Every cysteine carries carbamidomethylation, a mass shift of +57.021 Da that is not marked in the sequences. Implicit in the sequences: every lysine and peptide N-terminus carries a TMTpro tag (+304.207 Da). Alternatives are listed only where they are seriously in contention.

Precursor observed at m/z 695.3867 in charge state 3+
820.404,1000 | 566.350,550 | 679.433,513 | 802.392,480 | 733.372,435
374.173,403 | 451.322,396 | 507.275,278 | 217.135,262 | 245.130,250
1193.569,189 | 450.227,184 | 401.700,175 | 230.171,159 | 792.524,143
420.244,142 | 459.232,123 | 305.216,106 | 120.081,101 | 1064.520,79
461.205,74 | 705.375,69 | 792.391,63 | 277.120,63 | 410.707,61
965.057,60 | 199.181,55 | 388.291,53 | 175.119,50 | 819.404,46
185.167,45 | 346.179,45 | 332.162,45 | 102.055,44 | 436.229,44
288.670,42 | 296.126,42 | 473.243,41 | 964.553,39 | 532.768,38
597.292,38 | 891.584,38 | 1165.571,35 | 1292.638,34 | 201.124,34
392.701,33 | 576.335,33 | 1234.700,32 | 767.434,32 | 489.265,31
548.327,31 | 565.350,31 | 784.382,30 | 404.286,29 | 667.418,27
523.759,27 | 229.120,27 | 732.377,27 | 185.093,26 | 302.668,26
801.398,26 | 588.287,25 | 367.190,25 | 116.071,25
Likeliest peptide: DSPESPFEVIIDK
Posterior probability: 0.99
Molecular formula: C82[13C]14H152N16[15N]4O30; Theoretical neutral mass: 2083.1334 Da; Precursor error: +2.3 ppm; Intensity explained: 77%; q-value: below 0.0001; Protein: Reticulon-3 (Rtn3, Q9ES97); Position in protein: 229-241; Neutral mass: 2083.138 Da; Order taken from the database: P3-E4, P6-F7
Ions assigned:
820.404,1000 [b5] | 566.350,550 [y2] | 679.433,513 [y3] | 802.392,480 [b5-H2O] | 733.372,435 [b4]
374.173,403 [internal PFE] | 451.322,396 [y1] | 507.275,278 [b2] | 217.135,262 [internal PF-CO] | 245.130,250 [internal PF]
1193.569,189 [b8] | 450.227,184 [unassigned] | 401.700,175 [unassigned] | 230.171,159 [unassigned] | 792.524,143 [y4]
420.244,142 [b1] | 459.232,123 [unassigned] | 305.216,106 [tag ion] | 120.081,101 [immonium F] | 1064.520,79 [b7]
461.205,74 [internal ESPF] | 705.375,69 [a4] | 792.391,63 [unassigned] | 277.120,63 [internal FE] | 410.707,61 [unassigned]
965.057,60 [unassigned] | 199.181,55 [unassigned] | 388.291,53 [unassigned] | 175.119,50 [unassigned] | 819.404,46 [unassigned]
185.167,45 [unassigned] | 346.179,45 [unassigned] | 332.162,45 [internal SPF] | 102.055,44 [immonium E] | 436.229,44 [unassigned]
288.670,42 [unassigned] | 296.126,42 [unassigned] | 473.243,41 [internal PFEV] | 964.553,39 [unassigned] | 532.768,38 [unassigned]
597.292,38 [unassigned] | 891.584,38 [y5] | 1165.571,35 [a8] | 1292.638,34 [b9] | 201.124,34 [internal EV-CO]
392.701,33 [unassigned] | 576.335,33 [a3] | 1234.700,32 [unassigned] | 767.434,32 [unassigned] | 489.265,31 [b2-H2O]
548.327,31 [unassigned] | 565.350,31 [unassigned] | 784.382,30 [unassigned] | 404.286,29 [unassigned] | 667.418,27 [unassigned]
523.759,27 [unassigned] | 229.120,27 [internal EV] | 732.377,27 [unassigned] | 185.093,26 [internal SP] | 302.668,26 [unassigned]
801.398,26 [unassigned] | 588.287,25 [unassigned] | 367.190,25 [unassigned] | 116.071,25 [unassigned]

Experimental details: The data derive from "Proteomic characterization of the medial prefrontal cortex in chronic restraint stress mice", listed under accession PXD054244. Biological source: Mus musculus. Proteolysis: trypsin. Acquired on Orbitrap Fusion Lumos.